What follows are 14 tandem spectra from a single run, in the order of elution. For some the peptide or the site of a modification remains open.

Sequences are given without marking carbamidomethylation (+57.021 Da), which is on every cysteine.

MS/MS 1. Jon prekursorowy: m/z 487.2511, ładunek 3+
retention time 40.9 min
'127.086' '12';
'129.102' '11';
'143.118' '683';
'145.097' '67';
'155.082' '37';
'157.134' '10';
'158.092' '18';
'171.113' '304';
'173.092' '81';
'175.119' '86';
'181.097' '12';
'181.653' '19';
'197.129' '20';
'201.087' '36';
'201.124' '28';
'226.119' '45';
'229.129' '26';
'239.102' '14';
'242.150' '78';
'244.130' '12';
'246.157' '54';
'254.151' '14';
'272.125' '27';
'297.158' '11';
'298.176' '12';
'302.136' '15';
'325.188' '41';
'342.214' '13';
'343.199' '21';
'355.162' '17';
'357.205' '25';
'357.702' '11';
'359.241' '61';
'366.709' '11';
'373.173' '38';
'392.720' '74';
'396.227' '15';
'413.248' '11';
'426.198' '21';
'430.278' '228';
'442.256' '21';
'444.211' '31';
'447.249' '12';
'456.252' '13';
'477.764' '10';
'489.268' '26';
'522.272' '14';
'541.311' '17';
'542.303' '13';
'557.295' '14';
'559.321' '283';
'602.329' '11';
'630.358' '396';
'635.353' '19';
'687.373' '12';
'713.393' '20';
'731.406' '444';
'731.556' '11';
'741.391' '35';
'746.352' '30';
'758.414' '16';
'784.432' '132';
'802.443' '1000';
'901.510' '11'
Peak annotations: y1 +R at 175.119, y2 +A at 246.157, y3 +I at 359.241, y4 +A at 430.278, y5 +E at 559.321, y6 +A at 630.358, y7 +Q at 758.414, y1-NH3 at 158.092, y2-NH3 at 229.129, y3-NH3 at 342.214, y4-NH3 at 413.248, y5-H2O at 541.311, y7-NH3 at 741.391, internal AEA at 272.125
Rank 1: ELAEEAGQAEAIAR selected as M+2
P(correct): 90%
Taxon: Mycobacterium tuberculosis

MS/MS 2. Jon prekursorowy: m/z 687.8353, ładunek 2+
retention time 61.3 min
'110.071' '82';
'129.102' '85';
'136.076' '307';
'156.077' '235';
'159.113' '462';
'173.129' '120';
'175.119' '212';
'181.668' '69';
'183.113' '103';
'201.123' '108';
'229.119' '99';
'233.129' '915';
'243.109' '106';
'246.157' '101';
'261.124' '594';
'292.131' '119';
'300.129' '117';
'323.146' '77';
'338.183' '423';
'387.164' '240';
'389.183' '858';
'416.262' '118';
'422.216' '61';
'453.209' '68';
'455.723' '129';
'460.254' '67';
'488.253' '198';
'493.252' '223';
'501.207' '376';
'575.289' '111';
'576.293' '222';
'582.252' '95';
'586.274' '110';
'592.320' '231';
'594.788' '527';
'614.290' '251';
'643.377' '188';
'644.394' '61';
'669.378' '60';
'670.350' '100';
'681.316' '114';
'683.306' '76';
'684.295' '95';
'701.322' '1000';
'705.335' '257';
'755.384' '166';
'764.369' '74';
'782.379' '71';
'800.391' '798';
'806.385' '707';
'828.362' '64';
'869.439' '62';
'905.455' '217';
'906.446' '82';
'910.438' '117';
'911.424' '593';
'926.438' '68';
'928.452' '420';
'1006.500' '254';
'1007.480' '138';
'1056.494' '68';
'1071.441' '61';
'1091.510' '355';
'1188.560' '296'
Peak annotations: b4 at 323.146, b5 +V at 422.216, b6 +A at 493.252, b7 +V at 592.320, b8 +Y at 755.384, y2-H2O at 201.123, immonium H at 110.071, immonium Y at 136.076
Rank 1: GAHGVAVYNGETVT
P(correct): 90%
Taxon: Mycobacterium tuberculosis

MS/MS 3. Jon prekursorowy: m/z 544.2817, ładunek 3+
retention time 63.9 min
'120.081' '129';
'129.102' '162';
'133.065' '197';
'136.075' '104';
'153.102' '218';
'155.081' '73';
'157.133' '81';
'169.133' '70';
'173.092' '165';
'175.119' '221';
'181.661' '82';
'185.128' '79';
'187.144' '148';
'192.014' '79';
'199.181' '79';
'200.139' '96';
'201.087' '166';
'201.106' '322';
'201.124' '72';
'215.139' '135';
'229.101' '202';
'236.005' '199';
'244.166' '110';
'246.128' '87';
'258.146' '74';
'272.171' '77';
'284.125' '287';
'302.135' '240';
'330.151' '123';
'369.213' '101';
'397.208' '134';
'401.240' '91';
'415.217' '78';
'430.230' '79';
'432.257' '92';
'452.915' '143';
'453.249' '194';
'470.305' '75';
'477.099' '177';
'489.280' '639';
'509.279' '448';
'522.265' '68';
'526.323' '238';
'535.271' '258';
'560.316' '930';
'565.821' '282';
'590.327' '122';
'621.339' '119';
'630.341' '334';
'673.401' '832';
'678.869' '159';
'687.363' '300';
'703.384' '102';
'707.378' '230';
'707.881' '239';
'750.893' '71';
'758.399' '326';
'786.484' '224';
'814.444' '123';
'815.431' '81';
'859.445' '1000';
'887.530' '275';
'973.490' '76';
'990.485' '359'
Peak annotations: y1 +R at 175.119, y6++ at 401.240, y8++ +SE at 509.279, y9++ +L at 565.821, y10++ +E at 630.341, y11++ +P at 678.869, y11+++ at 452.915, y12++ +G at 707.378, y13++ +S at 750.893, y10-H2O++ at 621.339, immonium Y at 136.075, y11+++ 13C at 453.249, y12++ 13C at 707.881
Rank 1: ESGPELSEYPRPLR selected as M+1
P(correct): 99%
Taxon: Mycobacterium tuberculosis

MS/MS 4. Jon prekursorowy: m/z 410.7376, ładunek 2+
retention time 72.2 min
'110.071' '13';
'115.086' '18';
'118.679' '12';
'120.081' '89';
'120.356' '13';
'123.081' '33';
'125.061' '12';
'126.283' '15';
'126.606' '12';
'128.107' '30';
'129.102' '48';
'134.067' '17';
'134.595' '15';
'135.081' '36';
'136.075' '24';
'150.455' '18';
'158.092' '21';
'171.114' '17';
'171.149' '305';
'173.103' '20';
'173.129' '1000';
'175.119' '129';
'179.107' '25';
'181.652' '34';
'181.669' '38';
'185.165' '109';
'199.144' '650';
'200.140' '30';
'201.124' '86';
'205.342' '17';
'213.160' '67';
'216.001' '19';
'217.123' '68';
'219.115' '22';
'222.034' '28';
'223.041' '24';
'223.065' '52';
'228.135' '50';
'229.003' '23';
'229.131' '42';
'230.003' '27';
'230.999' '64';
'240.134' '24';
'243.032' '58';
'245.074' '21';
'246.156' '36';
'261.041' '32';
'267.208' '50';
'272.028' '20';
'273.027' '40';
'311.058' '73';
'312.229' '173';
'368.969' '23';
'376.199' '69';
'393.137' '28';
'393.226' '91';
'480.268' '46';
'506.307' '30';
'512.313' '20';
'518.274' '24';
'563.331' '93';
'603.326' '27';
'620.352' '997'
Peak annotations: y1 +R at 175.119, y2 +A at 246.156, y3 +F at 393.226, y4 +I at 506.307, y5 +G at 563.331, y6 +G at 620.352, b2 +SL at 201.124, y1-NH3 at 158.092, y2-NH3 at 229.131, y3-NH3 at 376.199, y6-NH3 at 603.326, b3-H2O at 240.134, a2 at 173.129, internal LG at 171.114, internal FA at 219.115, internal LGG at 228.135, immonium F at 120.081
Rank 1: SLGGIFAR
P(correct): 99%
Taxon: Mycobacterium tuberculosis

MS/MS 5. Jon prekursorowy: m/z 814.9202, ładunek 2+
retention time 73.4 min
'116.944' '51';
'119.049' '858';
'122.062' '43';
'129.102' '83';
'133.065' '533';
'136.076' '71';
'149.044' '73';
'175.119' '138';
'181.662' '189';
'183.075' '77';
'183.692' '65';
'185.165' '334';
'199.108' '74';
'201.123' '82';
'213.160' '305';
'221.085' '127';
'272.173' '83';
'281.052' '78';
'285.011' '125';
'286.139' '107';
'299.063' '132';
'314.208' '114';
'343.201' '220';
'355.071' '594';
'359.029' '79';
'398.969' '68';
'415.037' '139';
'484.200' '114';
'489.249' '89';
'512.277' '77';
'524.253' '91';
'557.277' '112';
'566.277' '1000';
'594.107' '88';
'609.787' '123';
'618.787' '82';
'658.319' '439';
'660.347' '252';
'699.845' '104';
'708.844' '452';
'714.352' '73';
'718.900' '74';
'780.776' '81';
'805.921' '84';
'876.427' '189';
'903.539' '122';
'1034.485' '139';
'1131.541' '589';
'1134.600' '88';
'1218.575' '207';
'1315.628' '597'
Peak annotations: y1 +R at 175.119, y5 at 660.347, y7 +SE at 876.427, y9 +GT at 1034.485, y10 +P at 1131.541, y10++ at 566.277, y11 +S at 1218.575, y11++ at 609.787, y12 +P at 1315.628, y12++ at 658.319, y13++ +T at 708.844, b2 +LV at 213.160, b3 +T at 314.208, y3-NH3 at 489.249, y10-H2O++ at 557.277, y13-H2O++ at 699.845, a2 at 185.165, precursor-H2O++ at 805.921, internal TP at 199.108, internal VT at 201.123, internal TPS at 286.139
Rank 1: LVTPSPGTSEGPW[Dioxidation]LR
P(correct): 85%
Alternative assignments: another sequence or form 15%
Taxon: Mycobacterium tuberculosis

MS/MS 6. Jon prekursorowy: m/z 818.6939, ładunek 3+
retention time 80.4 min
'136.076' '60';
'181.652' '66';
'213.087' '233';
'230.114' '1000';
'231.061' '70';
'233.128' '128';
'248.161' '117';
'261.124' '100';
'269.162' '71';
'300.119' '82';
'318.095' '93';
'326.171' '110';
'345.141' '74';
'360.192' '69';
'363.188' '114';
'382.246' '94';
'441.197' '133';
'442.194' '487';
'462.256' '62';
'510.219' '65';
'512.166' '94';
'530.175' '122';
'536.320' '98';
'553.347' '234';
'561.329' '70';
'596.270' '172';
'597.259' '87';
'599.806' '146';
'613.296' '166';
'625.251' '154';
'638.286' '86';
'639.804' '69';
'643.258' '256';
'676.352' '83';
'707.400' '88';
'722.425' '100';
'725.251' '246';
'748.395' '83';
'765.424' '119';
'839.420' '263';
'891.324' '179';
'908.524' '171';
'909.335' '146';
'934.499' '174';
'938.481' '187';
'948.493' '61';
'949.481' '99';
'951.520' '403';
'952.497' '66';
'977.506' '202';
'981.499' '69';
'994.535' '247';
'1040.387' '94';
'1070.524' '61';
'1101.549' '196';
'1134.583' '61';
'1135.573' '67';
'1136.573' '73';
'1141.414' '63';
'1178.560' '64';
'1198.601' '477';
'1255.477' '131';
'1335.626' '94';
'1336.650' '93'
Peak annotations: y2 +TK at 248.161, y3 +D at 363.188, y4 +V at 462.256, y5 +V at 561.329, y6 +D at 676.352, y7 +Y at 839.420, y8 +V at 938.481, y9 +Y at 1101.549, y10 +P at 1198.601, y10++ at 599.806, b7 at 725.251, b9 +PS at 909.335, b10 +M at 1040.387, b11 +T at 1141.414, b12 +N at 1255.477, b9-H2O at 891.324, internal DPS at 300.119, internal PYV at 360.192, internal PYVYD at 638.286, immonium Y at 136.076
Rank 1: GHNEGDDPSMTNPYVYDVVDTK selected as M+1
P(correct): 99%
Taxon: Mycobacterium tuberculosis

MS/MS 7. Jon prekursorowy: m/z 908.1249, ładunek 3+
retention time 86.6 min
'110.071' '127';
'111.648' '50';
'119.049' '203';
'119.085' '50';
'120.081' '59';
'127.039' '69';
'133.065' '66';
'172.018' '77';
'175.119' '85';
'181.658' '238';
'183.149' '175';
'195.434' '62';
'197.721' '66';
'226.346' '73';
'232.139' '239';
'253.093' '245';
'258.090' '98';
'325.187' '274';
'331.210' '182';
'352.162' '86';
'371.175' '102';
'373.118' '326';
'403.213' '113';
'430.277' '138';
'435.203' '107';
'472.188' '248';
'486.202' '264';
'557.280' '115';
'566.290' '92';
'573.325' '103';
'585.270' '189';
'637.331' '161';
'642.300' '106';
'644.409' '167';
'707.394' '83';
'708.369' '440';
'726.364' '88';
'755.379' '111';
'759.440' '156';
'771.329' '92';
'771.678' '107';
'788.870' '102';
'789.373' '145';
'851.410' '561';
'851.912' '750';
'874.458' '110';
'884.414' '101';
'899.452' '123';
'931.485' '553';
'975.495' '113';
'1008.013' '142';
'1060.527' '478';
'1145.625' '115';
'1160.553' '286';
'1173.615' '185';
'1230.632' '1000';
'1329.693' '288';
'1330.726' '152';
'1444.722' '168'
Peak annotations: y6 at 726.364, y10 at 1160.553, y14++ at 788.870, b2 +HD at 253.093, b3 +V at 352.162, b5 +TI at 566.290, b6 +A at 637.331, b7 +A at 708.369, b8++ +P at 403.213, b11 +LNL at 1145.625, b11++ at 573.325, b4-H2O at 435.203, immonium H at 110.071, y14++ 13C at 789.373
Rank 1: HDVTIAAPLNLPATM[Oxidation]PEHASELYSK selected as M+1
P(correct): 90%
Taxon: Mycobacterium tuberculosis

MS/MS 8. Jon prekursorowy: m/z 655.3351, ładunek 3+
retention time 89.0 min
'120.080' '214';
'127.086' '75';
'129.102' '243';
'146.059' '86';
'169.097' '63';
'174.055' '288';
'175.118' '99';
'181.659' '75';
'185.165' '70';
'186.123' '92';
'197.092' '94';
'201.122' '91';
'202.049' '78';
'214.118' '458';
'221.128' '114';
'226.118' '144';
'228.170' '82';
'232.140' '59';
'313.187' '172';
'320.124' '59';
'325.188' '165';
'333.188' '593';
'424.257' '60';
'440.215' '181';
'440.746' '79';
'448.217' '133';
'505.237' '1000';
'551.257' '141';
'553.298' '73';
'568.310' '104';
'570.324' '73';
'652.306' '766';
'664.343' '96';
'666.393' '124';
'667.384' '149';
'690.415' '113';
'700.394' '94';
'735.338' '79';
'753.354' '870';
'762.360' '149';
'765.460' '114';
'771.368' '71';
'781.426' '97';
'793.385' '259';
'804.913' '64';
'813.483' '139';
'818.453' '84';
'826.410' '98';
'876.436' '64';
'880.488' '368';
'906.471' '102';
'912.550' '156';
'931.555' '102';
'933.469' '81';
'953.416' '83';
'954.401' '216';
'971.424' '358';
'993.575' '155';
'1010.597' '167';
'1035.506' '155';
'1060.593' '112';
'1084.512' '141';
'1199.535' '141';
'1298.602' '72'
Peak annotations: y1 +R at 175.118, y2 +G at 232.140, y3 +T at 333.188, y4 +D at 448.217, y5 +G at 505.237, y6 +F at 652.306, y7 +T at 753.354, y8 +W[Dioxidation] at 971.424, y9 +L at 1084.512, y10 +D at 1199.535, y11 +V at 1298.602, y13++ +PQ at 762.360, y14++ +K at 826.410, b2 +VN at 214.118, b3 +V at 313.187, b6 +KPQ at 666.393, b7 +V at 765.460, b8 +D at 880.488, b8++ at 440.746, b9 +L at 993.575, y7-H2O at 735.338, y8-H2O at 953.416, y8-NH3 at 954.401, b2-NH3 at 197.092, b4-NH3 at 424.257, b6-NH3++ at 325.188, a2 at 186.123, internal PQ at 226.118, internal VK at 228.170, internal W[Dioxidation]T at 320.124, internal PQVD at 440.215, internal PQVDL at 553.298, internal PQVDLW[Dioxidation] at 771.368, immonium F at 120.080
Rank 1: VNVKPQVDLW[Dioxidation]TFGDTGR
P(correct): 90%
Taxon: Mycobacterium tuberculosis

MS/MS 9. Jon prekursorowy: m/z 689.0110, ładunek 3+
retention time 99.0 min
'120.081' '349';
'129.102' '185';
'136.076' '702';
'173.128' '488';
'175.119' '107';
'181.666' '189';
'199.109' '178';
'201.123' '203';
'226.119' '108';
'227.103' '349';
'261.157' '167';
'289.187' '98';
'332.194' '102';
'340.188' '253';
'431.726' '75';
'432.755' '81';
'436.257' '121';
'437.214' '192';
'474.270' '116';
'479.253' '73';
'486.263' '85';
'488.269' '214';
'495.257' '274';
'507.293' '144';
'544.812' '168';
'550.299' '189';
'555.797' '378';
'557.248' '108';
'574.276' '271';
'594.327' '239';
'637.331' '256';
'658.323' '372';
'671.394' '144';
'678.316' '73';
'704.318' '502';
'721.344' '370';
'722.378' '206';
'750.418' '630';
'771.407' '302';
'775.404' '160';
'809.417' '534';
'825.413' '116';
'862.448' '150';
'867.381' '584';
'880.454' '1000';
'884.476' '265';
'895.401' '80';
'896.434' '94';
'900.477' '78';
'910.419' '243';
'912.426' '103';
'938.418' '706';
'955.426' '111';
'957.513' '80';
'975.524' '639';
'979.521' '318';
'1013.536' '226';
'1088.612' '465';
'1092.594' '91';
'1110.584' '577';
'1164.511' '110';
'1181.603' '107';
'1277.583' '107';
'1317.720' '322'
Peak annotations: no ion series assigned
Rank 1: unknown

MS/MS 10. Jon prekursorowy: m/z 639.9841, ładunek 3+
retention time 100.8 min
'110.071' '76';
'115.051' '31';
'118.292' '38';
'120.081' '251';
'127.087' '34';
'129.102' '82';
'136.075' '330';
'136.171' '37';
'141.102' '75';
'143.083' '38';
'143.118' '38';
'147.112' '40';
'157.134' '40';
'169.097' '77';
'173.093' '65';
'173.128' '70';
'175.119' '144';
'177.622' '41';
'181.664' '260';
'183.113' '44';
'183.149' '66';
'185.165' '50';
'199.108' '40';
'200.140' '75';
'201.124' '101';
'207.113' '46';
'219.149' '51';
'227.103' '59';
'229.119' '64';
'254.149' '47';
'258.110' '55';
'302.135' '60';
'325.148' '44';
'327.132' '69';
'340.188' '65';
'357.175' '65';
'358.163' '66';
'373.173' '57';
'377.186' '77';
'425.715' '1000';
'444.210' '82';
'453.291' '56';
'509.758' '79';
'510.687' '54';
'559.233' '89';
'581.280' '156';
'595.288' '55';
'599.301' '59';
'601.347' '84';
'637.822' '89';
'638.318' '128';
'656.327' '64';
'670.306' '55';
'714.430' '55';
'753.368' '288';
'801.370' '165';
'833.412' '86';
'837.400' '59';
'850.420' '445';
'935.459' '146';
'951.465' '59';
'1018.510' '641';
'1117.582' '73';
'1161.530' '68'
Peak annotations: y1 +R at 175.119, y6 at 753.368, y6++ at 377.186, y7 +P at 850.420, y7++ at 425.715, y9 +PA at 1018.510, y9++ at 509.758, y10 +V at 1117.582, b3 +SDV at 302.135, b4 +A at 373.173, b5 +A at 444.210, b6 +D at 559.233, b8 +IE at 801.370, internal PA-CO at 141.102, internal AA at 143.083, internal PA at 169.097, internal DI-CO at 201.124, internal DI at 229.119, internal AAD at 258.110, internal DVAA at 357.175, internal DIE at 358.163, immonium F at 120.081
Rank 1: SDVAADIEVPAPPFW[Trp->Kynurenin]GSR
P(correct): 85%
Alternative assignments: another sequence or form 15%
Taxon: Mycobacterium tuberculosis

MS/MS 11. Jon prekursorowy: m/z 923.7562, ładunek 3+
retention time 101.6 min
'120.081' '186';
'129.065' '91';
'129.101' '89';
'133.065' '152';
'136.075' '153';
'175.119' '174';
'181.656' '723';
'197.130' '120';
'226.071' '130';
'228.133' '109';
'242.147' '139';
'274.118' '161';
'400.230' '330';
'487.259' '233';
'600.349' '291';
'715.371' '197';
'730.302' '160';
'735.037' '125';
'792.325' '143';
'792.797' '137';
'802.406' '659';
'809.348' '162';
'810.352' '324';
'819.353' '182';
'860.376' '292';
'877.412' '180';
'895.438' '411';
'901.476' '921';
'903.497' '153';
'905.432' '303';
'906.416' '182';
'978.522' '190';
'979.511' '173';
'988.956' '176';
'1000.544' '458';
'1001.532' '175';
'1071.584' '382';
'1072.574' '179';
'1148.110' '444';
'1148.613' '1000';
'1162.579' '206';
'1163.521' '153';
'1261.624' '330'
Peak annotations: y1 +R at 175.119, y4 +GPA at 400.230, y5 +S at 487.259, y6 +L at 600.349, y7 +D at 715.371, y8 +S at 802.406, y9 +V at 901.476, y10 +V at 1000.544, y11 +A at 1071.584, b8 at 819.353, b7-H2O at 730.302, immonium F at 120.081
Rank 1: ELGFDDAASDEM[Oxidation]TEGLAVVSDLSGPAR selected as M+1
P(correct): 90%
Taxon: Mycobacterium tuberculosis

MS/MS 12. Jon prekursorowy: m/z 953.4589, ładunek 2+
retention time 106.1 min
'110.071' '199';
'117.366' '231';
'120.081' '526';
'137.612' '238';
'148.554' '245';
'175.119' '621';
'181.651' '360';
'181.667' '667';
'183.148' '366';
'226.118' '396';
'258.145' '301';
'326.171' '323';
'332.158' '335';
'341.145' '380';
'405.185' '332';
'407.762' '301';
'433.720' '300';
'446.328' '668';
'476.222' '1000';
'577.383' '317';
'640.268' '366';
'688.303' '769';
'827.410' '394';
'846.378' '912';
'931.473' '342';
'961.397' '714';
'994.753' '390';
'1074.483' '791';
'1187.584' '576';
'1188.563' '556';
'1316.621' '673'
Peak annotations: y1 +R at 175.119, y5 at 688.303, y7 +GT at 846.378, y8 +D at 961.397, y9 +L at 1074.483, y10 +L at 1187.584, y11 +E at 1316.621, b3 +SGI at 258.145, b4 +M[Oxidation] at 405.185, b5 +A at 476.222
Rank 1: SGIM[Oxidation]ALELLDGTPDWDR selected as M+1
P(correct): 99%
Taxon: Mycobacterium tuberculosis

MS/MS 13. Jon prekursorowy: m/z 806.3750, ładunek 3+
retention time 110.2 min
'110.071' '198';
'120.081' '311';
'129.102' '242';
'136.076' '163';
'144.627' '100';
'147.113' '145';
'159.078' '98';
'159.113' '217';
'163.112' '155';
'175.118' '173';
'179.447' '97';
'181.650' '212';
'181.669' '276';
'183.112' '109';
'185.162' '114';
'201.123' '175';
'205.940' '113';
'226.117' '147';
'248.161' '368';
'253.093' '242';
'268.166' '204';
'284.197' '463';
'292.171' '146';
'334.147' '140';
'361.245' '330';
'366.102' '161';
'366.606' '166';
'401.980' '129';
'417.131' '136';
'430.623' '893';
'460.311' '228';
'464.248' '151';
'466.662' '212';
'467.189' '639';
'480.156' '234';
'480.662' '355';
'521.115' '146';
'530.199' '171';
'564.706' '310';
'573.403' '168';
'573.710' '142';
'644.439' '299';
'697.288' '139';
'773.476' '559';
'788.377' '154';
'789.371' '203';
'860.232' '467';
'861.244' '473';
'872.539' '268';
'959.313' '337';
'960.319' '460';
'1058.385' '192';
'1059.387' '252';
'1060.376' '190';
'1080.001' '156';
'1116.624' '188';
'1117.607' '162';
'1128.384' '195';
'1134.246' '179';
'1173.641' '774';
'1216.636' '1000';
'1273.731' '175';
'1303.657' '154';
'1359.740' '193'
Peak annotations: y1 +K at 147.113, y2 +T at 248.161, y3 +L at 361.245, y4 +V at 460.311, y5 +L at 573.403, y6 +A at 644.439, y7 +E at 773.476, y8 +V at 872.539, y10 +DE at 1116.624, y11 +G at 1173.641, y13 +SV at 1359.740, b2 +HD at 253.093, b4 +VD at 467.189, b7 +PNE[Cation:Fe] at 860.232, b7++ at 430.623, b8 +V at 959.313, b8++ at 480.156, b9 +V at 1058.385, y1-H2O at 129.102, b3-H2O at 334.147, b10-NH3 at 1128.384, internal ALV at 284.197, immonium H at 110.071, b9 13C at 1059.387
Rank 1: HDVDPNEVVSVGDEVEALVLTK, carrying an iron(III) ion in place of three protons (+52.911 Da) at an undetermined site
P(correct): 90%
Taxon: Mycobacterium tuberculosis

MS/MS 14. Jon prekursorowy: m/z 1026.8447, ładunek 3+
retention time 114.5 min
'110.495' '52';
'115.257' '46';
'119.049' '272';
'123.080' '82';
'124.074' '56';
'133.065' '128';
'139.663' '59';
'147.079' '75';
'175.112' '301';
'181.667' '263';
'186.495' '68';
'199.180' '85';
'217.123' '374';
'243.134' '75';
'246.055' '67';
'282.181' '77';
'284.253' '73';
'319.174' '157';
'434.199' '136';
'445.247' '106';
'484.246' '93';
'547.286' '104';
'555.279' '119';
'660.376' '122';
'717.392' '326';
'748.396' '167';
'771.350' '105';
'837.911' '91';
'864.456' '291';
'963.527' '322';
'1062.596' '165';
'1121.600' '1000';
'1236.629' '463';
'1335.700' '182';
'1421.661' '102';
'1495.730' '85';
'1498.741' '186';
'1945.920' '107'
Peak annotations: y3 +SGR at 319.174, y4 +D at 434.199, y5 +I at 547.286, y6 +L at 660.376, y7 +G at 717.392, y8 +F at 864.456, y9 +V at 963.527, y10 +V at 1062.596, b2 +LE at 243.134, b7 at 771.350
Rank 1: LEEENGVLVATGETTIDDEVVFGLIDSGR selected as M+1
P(correct): 90%
Taxon: Mycobacterium tuberculosis

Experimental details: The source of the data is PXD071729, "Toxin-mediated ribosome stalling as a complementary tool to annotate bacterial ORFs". The sample is from Mycobacterium tuberculosis H37Rv. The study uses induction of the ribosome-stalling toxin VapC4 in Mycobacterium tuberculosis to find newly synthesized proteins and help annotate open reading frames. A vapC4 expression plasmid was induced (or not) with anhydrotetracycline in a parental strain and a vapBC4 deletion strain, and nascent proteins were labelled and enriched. Proteins were cut into peptides with trypsin. Analysis was carried out on Orbitrap Eclipse.